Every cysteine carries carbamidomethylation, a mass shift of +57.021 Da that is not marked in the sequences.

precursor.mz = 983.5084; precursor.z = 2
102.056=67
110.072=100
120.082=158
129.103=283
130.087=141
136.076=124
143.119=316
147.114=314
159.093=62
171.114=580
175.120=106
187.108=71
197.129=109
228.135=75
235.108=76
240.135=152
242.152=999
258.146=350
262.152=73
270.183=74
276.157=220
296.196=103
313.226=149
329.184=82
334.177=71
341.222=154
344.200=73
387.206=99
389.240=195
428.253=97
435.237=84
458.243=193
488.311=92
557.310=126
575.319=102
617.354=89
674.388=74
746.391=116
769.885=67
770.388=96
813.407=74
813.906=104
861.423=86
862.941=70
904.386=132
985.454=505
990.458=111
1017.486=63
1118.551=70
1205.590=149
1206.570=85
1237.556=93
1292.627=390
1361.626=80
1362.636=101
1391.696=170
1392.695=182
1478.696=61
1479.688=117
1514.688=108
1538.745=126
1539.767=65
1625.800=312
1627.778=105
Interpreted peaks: y1 147.11 | y2 276.16 | y3 389.24 | y4 488.31 | y5 617.35 | y6 746.39 | y7 861.42 | y8 990.46 | y9 1118.55 | y10 1205.59 | y11 1292.63 | y12 1391.70 | y13 1538.75 | y13++ 769.89 | y14 1625.80 | y14++ 813.41 | y15++ 862.94 | b2 171.11 | b3 242.15 | b4 341.22 | b5 428.25 | b6 575.32 | b7 674.39 | b14 1478.70 | y1-H2O 129.10 | y1-NH3 130.09 | y2-H2O 258.15 | b6-H2O 557.31 | a2 143.12 | a4 313.23 | int. VS 187.11 | int. SF 235.11 | int. VSF 334.18 | immonium E 102.06 | immonium F 120.08 | y13++ 13C 770.39 | y14++ 13C 813.91 | y12 13C 1392.70
Proposed peptides:
- GLAVSFVSSKEDEEVLEK | 0.99
Mods: none
Formula: C86H140N20O32
Error: +4.1 ppm
Intensity explained: 70%
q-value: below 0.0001
Measured neutral mass: 1965.002 Da
Residues whose order the peaks leave open: G1-L2

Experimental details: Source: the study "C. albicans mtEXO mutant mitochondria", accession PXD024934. Source species: Candida albicans. Cleaved with trypsin. Spectra from LTQ Orbitrap Elite, fragmentation method HCD.